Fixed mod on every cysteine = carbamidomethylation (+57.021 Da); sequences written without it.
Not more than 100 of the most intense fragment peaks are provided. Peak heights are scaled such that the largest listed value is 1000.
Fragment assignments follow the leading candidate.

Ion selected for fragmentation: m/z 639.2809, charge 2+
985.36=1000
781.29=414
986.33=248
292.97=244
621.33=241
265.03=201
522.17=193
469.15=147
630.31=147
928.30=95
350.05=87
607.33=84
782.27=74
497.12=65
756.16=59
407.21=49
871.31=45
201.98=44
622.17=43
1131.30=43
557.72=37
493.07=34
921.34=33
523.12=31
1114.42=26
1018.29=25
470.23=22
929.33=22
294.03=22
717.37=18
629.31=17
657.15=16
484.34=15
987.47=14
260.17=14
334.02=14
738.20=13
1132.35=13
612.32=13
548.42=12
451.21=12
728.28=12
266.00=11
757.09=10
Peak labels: 260.17 (y2), 265.03 (a2), 292.97 (b2), 350.05 (b3), 407.21 (y3), 469.15 (a4), 493.07 (y8^2), 497.12 (b4), 522.17 (y4), 523.12 (y4 isotope), 557.72 (y9^2), 621.33 (y5), 622.17 (y5 isotope), 630.31 (precursor-H2O^2), 657.15 (b5), 738.20 (b6-H2O), 756.16 (b6), 757.09 (b6 isotope), 781.29 (y6), 782.27 (y6 isotope), 871.31 (b7), 928.30 (y7), 929.33 (y7 isotope), 985.36 (y8), 986.33 (y8 isotope), 1018.29 (b8), 1114.42 (y9), 1131.30 (b9), 1132.35 (b9 isotope)
First choice: YEGFCVDM(+15.99)LK
Posterior probability: 99%
Calculated mass: 1276.5468 Da
Precursor mass error: +0.4 ppm
Backbone bonds with an ion: 9 of 9
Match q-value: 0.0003
Neutral mass: 1276.547 Da

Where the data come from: The sample: run type: standard; material: synthetic tryptic peptide pool. The mass spectrometer used was Orbitrap Fusion ETD, with CID as the fragmentation method. Fragment masses are of low resolution, good to about 0.5 m/z. These are synthetic peptides, not a digest.